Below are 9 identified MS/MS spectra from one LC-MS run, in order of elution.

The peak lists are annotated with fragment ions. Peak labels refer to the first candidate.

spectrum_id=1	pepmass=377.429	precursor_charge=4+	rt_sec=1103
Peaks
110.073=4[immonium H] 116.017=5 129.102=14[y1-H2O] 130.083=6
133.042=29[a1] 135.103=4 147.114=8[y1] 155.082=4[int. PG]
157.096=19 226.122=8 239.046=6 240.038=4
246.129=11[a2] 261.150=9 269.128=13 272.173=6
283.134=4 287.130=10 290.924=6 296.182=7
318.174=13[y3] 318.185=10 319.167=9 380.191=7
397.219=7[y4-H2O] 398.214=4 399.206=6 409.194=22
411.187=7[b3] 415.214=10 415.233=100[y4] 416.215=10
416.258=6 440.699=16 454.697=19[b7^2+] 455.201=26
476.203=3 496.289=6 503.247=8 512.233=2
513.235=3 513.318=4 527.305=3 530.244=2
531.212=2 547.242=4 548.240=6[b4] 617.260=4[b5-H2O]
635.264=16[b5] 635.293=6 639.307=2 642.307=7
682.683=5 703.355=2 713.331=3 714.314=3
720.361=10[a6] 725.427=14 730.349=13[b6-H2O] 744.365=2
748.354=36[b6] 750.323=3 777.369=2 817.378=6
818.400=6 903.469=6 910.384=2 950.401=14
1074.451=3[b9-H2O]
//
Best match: C(cam)LHHSIC(cam)PSPGNK
Match confidence: confident
Lower-ranked matches: none
Modifications: carbamidomethylation on C1 and carbamidomethylation on C7 | Calculated monoisotopic mass: 1505.6868 Da | Intensity explained: 46% | Cleavages seen: 8 of 12 | Observed mass: 1505.687 Da

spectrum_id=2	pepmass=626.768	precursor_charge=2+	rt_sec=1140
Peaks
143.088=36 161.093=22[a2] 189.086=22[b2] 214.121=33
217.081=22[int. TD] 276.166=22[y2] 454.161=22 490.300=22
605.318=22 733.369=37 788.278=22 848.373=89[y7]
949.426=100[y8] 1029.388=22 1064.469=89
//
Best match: STDTDEDNVTR
Match confidence: probable
Lower-ranked matches: none
Modifications: none | Calculated monoisotopic mass: 1251.5215 Da | Intensity explained: 48% | Cleavages seen: 4 of 10 | Observed mass: 1251.521 Da

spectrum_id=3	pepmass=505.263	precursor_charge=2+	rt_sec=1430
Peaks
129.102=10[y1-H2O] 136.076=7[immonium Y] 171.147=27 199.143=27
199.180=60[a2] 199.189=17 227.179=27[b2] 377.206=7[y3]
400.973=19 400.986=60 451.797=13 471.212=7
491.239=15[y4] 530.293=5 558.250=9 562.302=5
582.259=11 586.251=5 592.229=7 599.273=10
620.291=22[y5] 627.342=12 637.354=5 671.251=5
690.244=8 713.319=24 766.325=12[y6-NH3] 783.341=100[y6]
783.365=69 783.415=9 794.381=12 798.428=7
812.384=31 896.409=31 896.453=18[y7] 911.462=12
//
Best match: LLYENTEK
Match confidence: confident
Lower-ranked matches: none
Modifications: none | Calculated monoisotopic mass: 1008.5128 Da | Intensity explained: 38% | Cleavages seen: 5 of 7 | Observed mass: 1008.511 Da

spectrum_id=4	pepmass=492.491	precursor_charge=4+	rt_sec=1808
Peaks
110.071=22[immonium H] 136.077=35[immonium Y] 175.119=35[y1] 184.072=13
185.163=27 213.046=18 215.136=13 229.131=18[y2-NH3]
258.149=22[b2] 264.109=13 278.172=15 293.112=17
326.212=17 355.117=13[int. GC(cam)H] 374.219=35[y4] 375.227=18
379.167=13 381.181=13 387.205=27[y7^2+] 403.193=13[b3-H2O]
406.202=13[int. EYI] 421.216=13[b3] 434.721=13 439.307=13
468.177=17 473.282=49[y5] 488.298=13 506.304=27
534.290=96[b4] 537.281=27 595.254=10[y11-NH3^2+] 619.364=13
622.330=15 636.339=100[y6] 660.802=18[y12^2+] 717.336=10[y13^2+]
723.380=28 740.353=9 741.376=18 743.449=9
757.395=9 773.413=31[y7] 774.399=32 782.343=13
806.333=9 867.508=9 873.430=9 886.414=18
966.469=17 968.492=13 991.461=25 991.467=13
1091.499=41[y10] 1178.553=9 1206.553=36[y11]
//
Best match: KEYILNDTGC(cam)HYVGAAR
Match confidence: confident
Lower-ranked matches: none
Modifications: carbamidomethylation on C10 | Calculated monoisotopic mass: 1965.9367 Da | Intensity explained: 53% | Cleavages seen: 11 of 16 | Observed mass: 1965.935 Da

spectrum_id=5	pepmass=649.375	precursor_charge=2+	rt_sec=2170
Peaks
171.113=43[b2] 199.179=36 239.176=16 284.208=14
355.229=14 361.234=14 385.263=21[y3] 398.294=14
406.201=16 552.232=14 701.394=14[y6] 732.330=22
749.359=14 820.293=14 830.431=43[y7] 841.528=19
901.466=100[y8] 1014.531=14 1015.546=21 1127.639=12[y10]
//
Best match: AVLIAESTQPIR
Match confidence: probable
Lower-ranked matches: none
Modifications: none | Calculated monoisotopic mass: 1296.7402 Da | Intensity explained: 49% | Cleavages seen: 5 of 11 | Observed mass: 1296.735 Da

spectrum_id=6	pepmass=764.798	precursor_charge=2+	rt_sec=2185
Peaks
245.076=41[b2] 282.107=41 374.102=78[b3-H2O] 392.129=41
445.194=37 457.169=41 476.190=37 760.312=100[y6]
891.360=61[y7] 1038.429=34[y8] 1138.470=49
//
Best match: EDM(ox)VFMPDEDER
Match confidence: probable
Lower-ranked matches: none
Modifications: oxidation on M3 | Calculated monoisotopic mass: 1527.5858 Da | Intensity explained: 56% | Cleavages seen: 4 of 11 | Observed mass: 1527.581 Da

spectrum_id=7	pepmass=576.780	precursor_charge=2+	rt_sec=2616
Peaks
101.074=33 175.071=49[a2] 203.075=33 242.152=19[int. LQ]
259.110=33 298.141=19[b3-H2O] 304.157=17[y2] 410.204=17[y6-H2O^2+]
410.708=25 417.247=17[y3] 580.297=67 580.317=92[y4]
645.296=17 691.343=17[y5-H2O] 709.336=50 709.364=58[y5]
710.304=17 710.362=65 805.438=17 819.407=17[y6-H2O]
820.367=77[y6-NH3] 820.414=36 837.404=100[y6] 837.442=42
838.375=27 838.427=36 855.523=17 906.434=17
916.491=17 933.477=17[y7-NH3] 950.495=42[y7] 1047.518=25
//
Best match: DSLQEYLER
Match confidence: confident
Lower-ranked matches: none
Modifications: none | Calculated monoisotopic mass: 1151.5459 Da | Intensity explained: 49% | Cleavages seen: 6 of 8 | Organism: Pan troglodytes | Observed mass: 1151.545 Da

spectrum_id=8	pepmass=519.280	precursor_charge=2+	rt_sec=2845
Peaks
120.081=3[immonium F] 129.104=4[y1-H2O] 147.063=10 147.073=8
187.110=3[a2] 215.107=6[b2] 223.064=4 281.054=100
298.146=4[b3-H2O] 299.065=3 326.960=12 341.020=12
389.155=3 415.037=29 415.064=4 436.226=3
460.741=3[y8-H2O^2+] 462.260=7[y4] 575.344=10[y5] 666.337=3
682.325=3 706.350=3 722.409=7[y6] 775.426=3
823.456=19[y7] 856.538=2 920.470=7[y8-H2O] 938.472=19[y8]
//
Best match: VDTFLDSLK
Match confidence: confident
Lower-ranked matches: none
Modifications: none | Calculated monoisotopic mass: 1036.5441 Da | Intensity explained: 31% | Cleavages seen: 5 of 8 | Observed mass: 1036.545 Da

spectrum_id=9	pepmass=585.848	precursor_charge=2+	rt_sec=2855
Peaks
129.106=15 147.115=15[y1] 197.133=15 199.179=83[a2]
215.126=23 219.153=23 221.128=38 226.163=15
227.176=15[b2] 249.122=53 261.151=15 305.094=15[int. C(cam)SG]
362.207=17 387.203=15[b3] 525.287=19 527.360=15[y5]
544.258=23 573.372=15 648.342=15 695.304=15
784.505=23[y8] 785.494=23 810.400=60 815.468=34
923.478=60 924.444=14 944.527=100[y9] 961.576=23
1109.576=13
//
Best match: LIC(cam)SGIIGLPK
Match confidence: probable
Lower-ranked matches: none
Modifications: carbamidomethylation on C3 | Calculated monoisotopic mass: 1169.6842 Da | Intensity explained: 35% | Cleavages seen: 4 of 10 | Organism: Pongo pygmaeus | Observed mass: 1169.681 Da

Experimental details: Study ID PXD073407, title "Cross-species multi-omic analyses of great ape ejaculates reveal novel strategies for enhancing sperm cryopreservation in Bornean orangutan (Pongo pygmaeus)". Organisms in this study: Pan troglodytes and Pongo pygmaeus. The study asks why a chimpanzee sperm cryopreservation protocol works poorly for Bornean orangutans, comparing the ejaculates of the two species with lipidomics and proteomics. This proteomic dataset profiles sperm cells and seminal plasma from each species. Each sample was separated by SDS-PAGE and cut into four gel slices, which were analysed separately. Sample conditions: material: sperm cells. Proteins were cut into peptides with trypsin. Run on Orbitrap Fusion.